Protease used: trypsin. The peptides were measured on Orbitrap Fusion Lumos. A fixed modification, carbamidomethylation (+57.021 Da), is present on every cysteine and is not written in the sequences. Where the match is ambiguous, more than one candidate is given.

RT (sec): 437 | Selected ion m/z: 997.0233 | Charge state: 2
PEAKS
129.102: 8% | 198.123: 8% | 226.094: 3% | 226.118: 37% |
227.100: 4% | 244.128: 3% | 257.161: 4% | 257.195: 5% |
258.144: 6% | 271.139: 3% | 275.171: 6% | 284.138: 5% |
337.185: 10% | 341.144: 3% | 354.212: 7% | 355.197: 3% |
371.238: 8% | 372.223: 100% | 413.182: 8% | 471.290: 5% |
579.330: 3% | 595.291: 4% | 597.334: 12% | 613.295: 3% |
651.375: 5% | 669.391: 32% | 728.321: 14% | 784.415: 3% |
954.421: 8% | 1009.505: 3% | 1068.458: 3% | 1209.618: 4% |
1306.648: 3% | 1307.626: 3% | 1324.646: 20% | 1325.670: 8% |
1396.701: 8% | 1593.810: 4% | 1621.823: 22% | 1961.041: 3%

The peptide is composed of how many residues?
Length: 17 residues.

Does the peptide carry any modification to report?
No, nothing to report.

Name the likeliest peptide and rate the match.
  KKNPEPWETVDPTVPQK [almost certain, 99%]

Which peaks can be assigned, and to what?
y2 at 275.171, y3 at 372.223, y4 at 471.290, y6 at 669.391, y7 at 784.415, y12 at 1396.701, b2 at 257.195, b3 at 371.238, b5 at 597.334, b8 at 1009.505, b10 at 1209.618, b11 at 1324.646, b14 at 1621.823, y1-H2O at 129.102, y2-H2O at 257.161, y2-NH3 at 258.144, y3-NH3 at 355.197, y6-H2O at 651.375, b3-NH3 at 354.212, b5-H2O at 579.330, b11-H2O at 1306.648, b11-NH3 at 1307.626, a14 at 1593.810, int. PQ-CO at 198.123, int. PQ at 226.118, int. PE at 227.100, int. PW at 284.138, int. NPE at 341.144, int. EPW at 413.182, int. PWETV at 613.295, int. PWETVD at 728.321